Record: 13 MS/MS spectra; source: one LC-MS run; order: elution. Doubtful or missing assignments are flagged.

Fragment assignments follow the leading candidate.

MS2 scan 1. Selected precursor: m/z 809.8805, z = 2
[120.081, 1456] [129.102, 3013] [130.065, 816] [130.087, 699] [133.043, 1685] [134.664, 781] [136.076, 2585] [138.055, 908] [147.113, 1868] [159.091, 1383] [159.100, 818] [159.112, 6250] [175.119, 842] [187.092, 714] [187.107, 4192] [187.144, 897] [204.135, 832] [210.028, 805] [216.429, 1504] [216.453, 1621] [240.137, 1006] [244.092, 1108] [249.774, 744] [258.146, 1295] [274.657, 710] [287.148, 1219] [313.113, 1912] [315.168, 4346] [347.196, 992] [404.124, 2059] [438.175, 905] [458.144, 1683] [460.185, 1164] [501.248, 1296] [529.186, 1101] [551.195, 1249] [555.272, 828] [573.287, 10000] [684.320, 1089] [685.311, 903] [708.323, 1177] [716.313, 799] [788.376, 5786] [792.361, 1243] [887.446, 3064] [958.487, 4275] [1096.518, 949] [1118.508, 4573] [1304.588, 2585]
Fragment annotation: 147.113 y_1 +K; 347.196 y_3 +AT(fo); 573.287 y_5 +PE; 788.376 y_7 +SQ; 887.446 y_8 +V; 958.487 y_9 +A; 1118.508 y_10 +C(cam); 1304.588 y_11 +W; 187.107 b_2 +SV; 315.168 b_3 +Q; 501.248 b_4 +W; 129.102 y_1-H2O; 130.087 y_1-NH3; 258.146 y_2-H2O; 555.272 y_5-H2O; 684.320 y_6-NH3; 708.323 y_12-NH3(2+); 159.112 a_2; 133.043 imm C(cam); 159.091 imm W
Proposed peptide: SVQWC(cam)AVSQPEAT(fo)K (probable)
Modified residues: carbamidomethylation on C5 and formylation on T13; Matched intensity: 64%; Backbone bonds with an ion: 9 of 13; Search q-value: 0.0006; Order not shown by the fragments: S1-V2, S8-Q9, P10-E11, A12-T13

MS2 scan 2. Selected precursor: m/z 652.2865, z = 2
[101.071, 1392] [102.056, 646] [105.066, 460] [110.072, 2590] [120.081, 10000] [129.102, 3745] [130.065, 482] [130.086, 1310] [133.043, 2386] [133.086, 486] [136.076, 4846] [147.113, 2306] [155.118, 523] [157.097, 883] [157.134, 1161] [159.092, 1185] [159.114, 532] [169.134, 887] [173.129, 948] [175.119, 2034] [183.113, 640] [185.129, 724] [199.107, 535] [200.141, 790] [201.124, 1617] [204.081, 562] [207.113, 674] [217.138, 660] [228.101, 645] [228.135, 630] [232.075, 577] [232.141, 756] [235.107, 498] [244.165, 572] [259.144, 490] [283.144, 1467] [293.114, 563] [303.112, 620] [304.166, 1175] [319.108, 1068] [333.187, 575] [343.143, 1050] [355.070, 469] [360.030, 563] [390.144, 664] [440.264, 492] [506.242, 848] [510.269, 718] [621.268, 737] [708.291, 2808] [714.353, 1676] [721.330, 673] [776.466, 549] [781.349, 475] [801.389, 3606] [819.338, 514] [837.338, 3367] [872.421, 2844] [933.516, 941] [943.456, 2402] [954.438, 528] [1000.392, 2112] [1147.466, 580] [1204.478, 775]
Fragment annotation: nothing assigned
Proposed peptide: not identified

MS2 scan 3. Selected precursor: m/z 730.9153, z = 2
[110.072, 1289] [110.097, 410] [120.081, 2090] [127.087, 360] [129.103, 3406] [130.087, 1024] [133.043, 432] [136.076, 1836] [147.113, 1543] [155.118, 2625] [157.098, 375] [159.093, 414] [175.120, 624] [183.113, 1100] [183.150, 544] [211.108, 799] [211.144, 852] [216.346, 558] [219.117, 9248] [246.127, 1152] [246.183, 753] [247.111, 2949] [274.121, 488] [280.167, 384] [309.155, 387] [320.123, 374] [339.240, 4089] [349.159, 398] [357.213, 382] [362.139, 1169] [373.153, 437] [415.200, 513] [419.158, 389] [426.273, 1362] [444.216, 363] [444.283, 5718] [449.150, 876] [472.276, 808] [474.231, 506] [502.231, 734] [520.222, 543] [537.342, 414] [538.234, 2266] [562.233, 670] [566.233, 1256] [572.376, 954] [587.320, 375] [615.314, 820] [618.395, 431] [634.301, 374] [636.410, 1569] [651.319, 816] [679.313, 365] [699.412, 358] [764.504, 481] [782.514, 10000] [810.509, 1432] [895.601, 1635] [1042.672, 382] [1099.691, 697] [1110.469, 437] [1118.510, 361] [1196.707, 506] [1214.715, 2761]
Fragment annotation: 147.113 y_1 +K; 246.183 y_2 +V; 444.283 y_4 +PT; 572.376 y_5 +K; 782.514 y_7 +PL; 895.601 y_8 +I; 1042.672 y_9 +F; 1099.691 y_10 +G; 1214.715 y_11 +S(fo); 247.111 b_2 +M(ox)V; 362.139 b_3 +S(fo); 419.158 b_4 +G; 566.233 b_5 +F; 679.313 b_6 +I; 129.103 y_1-H2O; 130.087 y_1-NH3; 426.273 y_4-H2O; 764.504 y_7-H2O; 1196.707 y_11-H2O; 183.113 b_2-CH4SO; 502.231 b_5-CH4SO; 615.314 b_6-CH4SO; 219.117 a_2; 538.234 a_5; 651.319 a_6; 183.150 int IP-CO; 211.144 int IP; 320.123 int S(fo)GF; 339.240 int PLK; 537.342 int PLKPT; 636.410 int PLKPTV; 120.081 imm F
Proposed peptide: M(ox)VS(fo)GFIPLKPTVK (probable)
Modified residues: oxidation on M1 and formylation on S3; Matched intensity: 74%; Backbone bonds with an ion: 9 of 12; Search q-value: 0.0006; Order not shown by the fragments: M1-V2, P7-L8, P10-T11

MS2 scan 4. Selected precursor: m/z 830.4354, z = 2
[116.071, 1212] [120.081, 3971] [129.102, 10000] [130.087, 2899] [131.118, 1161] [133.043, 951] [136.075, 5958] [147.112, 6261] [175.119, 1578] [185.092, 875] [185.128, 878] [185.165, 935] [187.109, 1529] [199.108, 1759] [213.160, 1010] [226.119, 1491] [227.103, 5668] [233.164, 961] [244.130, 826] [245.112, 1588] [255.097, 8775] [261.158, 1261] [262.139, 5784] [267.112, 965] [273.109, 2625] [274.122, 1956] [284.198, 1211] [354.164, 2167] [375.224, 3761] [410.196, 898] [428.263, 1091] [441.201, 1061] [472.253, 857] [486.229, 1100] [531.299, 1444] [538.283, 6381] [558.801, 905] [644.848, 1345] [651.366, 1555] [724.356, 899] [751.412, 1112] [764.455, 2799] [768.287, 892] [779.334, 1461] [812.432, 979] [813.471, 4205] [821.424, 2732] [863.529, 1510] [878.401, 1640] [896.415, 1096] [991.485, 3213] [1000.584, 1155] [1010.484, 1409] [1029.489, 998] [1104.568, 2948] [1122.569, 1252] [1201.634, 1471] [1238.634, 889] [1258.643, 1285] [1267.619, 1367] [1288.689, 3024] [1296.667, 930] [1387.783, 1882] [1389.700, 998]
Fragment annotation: 147.112 y_1 +K; 262.139 y_2 +D; 375.224 y_3 +L; 538.283 y_4 +Y; 651.366 y_5 +I; 764.455 y_6 +L; 863.529 y_7 +V; 1000.584 y_8 +H; 1201.634 y_10 +SN; 1288.689 y_11 +S; 644.848 y_11(2+); 1387.783 y_12 +V; 273.109 b_2 +(ac)-TE; 896.415 b_8; 1122.569 b_10 +LI; 129.102 y_1-H2O; 130.087 y_1-NH3; 244.130 y_2-H2O; 255.097 b_2-H2O; 354.164 b_3-H2O; 441.201 b_4-H2O; 779.334 b_7-H2O; 878.401 b_8-H2O; 991.485 b_9-H2O; 1104.568 b_10-H2O; 1267.619 b_11-H2O; 116.071 a_1; 245.112 a_2; 821.424 parent-H2O(2+); 185.165 int VL-CO; 187.109 int VS; 213.160 int VL; 136.075 imm Y
Proposed peptide: (ac)-TEVSSNHVLIYLDK (probable)
Modified residues: acetylation on the N-terminus; Matched intensity: 67%; Backbone bonds with an ion: 11 of 13; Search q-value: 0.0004; Order not shown by the fragments: T1-E2, S5-N6

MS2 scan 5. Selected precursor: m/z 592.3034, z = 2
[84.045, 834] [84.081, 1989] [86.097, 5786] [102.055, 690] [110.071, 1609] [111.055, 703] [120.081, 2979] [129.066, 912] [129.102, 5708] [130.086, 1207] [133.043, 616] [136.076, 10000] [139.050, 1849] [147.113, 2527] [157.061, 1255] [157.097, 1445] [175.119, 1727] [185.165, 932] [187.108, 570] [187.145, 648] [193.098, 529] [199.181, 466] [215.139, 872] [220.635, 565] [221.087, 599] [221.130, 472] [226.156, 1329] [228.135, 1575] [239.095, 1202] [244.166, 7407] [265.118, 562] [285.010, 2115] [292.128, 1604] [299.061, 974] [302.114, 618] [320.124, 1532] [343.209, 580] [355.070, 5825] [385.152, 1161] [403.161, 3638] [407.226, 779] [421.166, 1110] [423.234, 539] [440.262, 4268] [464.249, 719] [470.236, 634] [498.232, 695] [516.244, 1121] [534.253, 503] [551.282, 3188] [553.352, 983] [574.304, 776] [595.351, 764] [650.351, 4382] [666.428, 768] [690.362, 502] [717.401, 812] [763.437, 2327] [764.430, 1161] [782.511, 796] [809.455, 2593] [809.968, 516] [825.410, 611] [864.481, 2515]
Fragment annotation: 147.113 y_1 +K; 244.166 y_2 +P; 407.226 y_3 +Y; 464.249 y_4 +G; 551.282 y_5 +S; 650.351 y_6 +V; 763.437 y_7 +L; 864.481 y_8 +T; 157.061 b_2 +(ac)-GG; 320.124 b_3 +Y; 534.253 b_5 +TL; 129.102 y_1-H2O; 130.086 y_1-NH3; 226.156 y_2-H2O; 139.050 b_2-H2O; 302.114 b_3-H2O; 403.161 b_4-H2O; 516.244 b_5-H2O; 129.066 a_2; 292.128 a_3; 187.108 int VS; 187.145 int TL-CO; 215.139 int TL; 265.118 int YT; 84.081 imm K-NH3; 86.097 imm L/I; 136.076 imm Y
Proposed peptide: (ac)-GGYTLVSGYPK (probable)
Modified residues: acetylation on the N-terminus; Matched intensity: 59%; Backbone bonds with an ion: 9 of 10; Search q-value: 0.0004; Order not shown by the fragments: G1-G2

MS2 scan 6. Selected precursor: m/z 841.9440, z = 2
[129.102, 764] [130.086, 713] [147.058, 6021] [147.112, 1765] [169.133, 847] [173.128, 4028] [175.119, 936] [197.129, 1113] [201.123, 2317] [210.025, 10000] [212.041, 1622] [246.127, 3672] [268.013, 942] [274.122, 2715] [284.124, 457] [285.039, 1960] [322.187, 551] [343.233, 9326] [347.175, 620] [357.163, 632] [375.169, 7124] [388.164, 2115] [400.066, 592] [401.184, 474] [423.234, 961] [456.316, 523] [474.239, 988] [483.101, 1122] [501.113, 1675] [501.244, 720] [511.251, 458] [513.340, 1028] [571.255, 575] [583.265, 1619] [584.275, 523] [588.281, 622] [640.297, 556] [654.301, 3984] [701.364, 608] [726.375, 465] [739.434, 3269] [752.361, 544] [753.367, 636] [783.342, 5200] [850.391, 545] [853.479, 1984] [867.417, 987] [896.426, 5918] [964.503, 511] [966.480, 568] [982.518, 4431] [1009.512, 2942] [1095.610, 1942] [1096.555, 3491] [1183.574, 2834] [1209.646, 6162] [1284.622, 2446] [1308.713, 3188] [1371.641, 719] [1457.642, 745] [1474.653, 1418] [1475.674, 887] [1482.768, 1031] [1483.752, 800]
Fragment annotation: nothing assigned
Proposed peptide: unknown

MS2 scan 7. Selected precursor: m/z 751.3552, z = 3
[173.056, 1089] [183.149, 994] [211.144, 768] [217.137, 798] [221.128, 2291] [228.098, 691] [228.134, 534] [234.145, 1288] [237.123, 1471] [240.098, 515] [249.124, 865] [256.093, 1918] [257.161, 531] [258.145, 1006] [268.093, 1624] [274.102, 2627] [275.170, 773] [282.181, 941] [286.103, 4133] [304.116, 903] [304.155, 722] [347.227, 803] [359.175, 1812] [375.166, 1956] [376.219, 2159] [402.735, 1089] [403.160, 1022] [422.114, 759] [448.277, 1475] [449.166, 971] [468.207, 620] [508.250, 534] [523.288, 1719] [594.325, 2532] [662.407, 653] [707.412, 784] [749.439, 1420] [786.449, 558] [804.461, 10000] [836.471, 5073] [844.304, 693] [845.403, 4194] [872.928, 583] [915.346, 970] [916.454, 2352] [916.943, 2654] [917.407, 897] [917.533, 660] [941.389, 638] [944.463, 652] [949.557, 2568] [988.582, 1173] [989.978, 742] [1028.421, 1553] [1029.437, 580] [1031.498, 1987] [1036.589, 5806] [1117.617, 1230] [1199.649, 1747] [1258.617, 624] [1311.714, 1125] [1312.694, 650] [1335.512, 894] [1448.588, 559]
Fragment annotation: nothing assigned
Proposed peptide: unidentified

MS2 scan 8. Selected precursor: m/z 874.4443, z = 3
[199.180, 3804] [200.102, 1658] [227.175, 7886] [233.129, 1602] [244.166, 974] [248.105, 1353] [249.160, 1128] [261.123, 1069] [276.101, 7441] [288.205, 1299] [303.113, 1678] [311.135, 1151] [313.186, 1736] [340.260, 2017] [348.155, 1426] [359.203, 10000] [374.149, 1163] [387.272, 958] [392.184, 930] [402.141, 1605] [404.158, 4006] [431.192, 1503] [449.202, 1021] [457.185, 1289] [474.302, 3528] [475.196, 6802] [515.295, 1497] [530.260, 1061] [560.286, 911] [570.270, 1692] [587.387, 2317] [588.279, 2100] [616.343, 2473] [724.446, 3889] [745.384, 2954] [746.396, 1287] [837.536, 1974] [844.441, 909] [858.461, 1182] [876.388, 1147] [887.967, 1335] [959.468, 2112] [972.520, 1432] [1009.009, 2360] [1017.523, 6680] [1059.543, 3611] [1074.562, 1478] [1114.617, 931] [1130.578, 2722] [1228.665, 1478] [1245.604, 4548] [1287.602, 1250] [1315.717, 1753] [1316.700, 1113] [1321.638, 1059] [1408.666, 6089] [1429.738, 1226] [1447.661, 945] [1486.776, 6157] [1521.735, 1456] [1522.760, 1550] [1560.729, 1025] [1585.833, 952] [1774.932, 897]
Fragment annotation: 288.205 y_2 +LR; 387.272 y_3 +V; 474.302 y_4 +S; 587.387 y_5 +L; 724.446 y_6 +H; 837.536 y_7 +L; 1228.665 y_10 +NNY; 1315.717 y_11 +S; 1429.738 y_12 +N; 1486.776 y_13 +G; 1585.833 y_14 +V; 1017.523 y_18(2+); 276.101 b_2 +(carb)-TM; 404.158 b_3 +Q; 475.196 b_4 +A; 588.279 b_5 +L; 1009.009 y_18-NH3(2+); 457.185 b_4-H2O; 570.270 b_5-H2O; 248.105 a_2; 560.286 a_5; 200.102 int QA; 233.129 int PY-CO; 261.123 int PY; 313.186 int QAL; 348.155 int PYS; 449.202 int PYST
Proposed peptide: (carb)-TMQALPYSTVGNSNNYLHLSVLR (likely)

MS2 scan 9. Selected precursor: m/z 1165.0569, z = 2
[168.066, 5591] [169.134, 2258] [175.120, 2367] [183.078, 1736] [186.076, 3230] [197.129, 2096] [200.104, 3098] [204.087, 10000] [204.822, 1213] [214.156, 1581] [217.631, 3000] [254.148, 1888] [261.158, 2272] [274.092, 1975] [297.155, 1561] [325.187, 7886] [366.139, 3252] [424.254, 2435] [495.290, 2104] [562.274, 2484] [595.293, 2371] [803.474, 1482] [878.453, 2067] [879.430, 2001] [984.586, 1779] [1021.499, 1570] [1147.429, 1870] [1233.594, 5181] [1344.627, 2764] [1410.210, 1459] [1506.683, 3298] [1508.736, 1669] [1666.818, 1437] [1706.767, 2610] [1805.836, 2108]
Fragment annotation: 261.158 y_3 +GGK; 1021.499 y_9; 1233.594 y_11 +PD; 1506.683 y_14 +GSE; 1706.767 y_16 +AE; 1805.836 y_17 +V; 200.104 b_2 +AQ; 297.155 b_3 +P; 1344.627 y_12-H2O; 183.078 b_2-NH3; 325.187 int QPV; 424.254 int PVQV; 495.290 int PVQVA
Proposed peptide: AQPVQVAEGSEPDGFWE(cam)ALGGK (unlikely)

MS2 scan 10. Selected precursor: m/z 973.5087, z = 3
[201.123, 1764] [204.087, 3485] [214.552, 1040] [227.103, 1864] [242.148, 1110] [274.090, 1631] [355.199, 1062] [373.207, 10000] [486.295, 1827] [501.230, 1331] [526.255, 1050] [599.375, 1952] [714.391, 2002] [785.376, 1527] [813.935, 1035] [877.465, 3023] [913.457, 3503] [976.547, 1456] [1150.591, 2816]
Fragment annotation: 373.207 y_3 +PEK; 486.295 y_4 +L; 599.375 y_5 +L; 714.391 y_6 +N(deam); 877.465 y_7 +Y; 976.547 y_8 +V; 1150.591 y_10 +SS; 501.230 b_5; 355.199 y_3-H2O; 201.123 int LS; 227.103 int PE
Proposed peptide: AVDQSVLLMKPDAELSASSVYN(deam)LLPEK (probable)
Modified residues: deamidation on N22; Matched intensity: 67%; Backbone bonds with an ion: 8 of 26; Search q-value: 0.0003; Order not shown by the fragments: A1-S5, V6-A17, P25-K27

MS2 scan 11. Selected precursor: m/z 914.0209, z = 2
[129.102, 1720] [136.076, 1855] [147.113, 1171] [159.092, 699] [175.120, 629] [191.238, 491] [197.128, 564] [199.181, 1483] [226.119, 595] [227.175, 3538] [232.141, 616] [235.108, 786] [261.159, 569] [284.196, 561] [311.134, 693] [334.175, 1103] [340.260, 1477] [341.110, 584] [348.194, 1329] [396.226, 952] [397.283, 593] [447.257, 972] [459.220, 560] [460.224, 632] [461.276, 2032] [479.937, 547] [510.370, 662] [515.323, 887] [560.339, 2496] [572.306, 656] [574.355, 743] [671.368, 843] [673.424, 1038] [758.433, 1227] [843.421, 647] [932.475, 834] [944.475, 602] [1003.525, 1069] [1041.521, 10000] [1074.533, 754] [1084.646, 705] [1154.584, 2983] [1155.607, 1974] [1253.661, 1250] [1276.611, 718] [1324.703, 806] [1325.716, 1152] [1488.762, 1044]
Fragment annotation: 147.113 y_1 +K; 459.220 y_5; 572.306 y_6 +I; 671.368 y_7 +V; 843.421 y_9 +GD; 944.475 y_10 +T; 1041.521 y_11 +P; 1154.584 y_12 +L; 1253.661 y_13 +V; 1324.703 y_14 +A; 227.175 b_2 +LL; 340.260 b_3 +I; 574.355 b_5 +YA; 673.424 b_6 +V; 129.102 y_1-H2O; 199.181 a_2; 235.108 int YA; 284.196 int AVL; 334.175 int YAV; 348.194 int IYA; 447.257 int IYAV; 461.276 int LIYA; 136.076 imm Y; 1325.716 y_14 M+1
Proposed peptide: LLIYAVLPTGDVIGD(-h2o)SAK (possible); or LLIYAVLPTGDVIGDS(-h2o)AK (unlikely)
These differ only in where the modification sits.

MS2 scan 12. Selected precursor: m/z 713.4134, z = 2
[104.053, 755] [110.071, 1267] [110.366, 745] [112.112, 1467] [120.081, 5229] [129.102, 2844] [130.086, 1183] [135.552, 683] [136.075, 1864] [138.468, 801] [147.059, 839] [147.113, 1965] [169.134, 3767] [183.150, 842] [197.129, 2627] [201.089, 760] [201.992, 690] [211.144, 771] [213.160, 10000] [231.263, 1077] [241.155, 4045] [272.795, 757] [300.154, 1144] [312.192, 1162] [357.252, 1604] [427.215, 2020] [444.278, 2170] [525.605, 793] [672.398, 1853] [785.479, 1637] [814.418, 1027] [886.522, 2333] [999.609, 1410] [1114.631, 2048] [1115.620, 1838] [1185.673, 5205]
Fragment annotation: 147.113 y_1 +K; 357.252 y_3 +PI; 444.278 y_4 +S; 672.398 y_6 +LD; 785.479 y_7 +L; 886.522 y_8 +T; 999.609 y_9 +L; 1114.631 y_10 +D; 1185.673 y_11 +A; 241.155 b_2 +(+26)-TL; 312.192 b_3 +A; 427.215 b_4 +D; 129.102 y_1-H2O; 130.086 y_1-NH3; 213.160 a_2; 183.150 int PI-CO; 211.144 int PI; 300.154 int LAD
Proposed peptide: (+26)-TLADLTLLDSPIK (possible)

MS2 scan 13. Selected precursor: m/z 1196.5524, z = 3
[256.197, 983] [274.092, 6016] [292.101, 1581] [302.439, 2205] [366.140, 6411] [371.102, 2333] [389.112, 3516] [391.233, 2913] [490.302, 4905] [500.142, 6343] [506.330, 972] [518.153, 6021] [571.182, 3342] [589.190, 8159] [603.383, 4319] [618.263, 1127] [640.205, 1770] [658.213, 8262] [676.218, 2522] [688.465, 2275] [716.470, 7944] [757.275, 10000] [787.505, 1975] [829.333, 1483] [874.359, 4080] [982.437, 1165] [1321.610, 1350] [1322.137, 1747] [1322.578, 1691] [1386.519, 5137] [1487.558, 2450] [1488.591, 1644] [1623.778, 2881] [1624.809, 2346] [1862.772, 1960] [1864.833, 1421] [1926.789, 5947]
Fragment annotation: 829.333 y_7; 1386.519 y_12; 1487.558 y_13 +T; 1322.137 y_24(2+); 389.112 b_4; 518.153 b_5 +E; 589.190 b_6 +A; 676.218 b_7 +S; 874.359 b_9 +VV; 371.102 b_4-H2O; 500.142 b_5-H2O; 571.182 b_6-H2O; 658.213 b_7-H2O; 757.275 b_8-H2O; 391.233 int PPPV; 490.302 int PPPVV; 506.330 int PPVVL; 603.383 int PPPVVL
Proposed peptide: C(pyrocam)SGTEASVVAPPPVVLLPDVETPSEEDC(cam)M(ox)FGNGK (unlikely)

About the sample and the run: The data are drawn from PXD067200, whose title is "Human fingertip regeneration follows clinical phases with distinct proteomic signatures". Sample origin: Homo sapiens. Sample details: material: wound fluid; clinical group: fingertip amputation wound; treatment: silicone finger cap. The digestion used trypsin. Measurements were performed with Q Exactive HF as the instrument.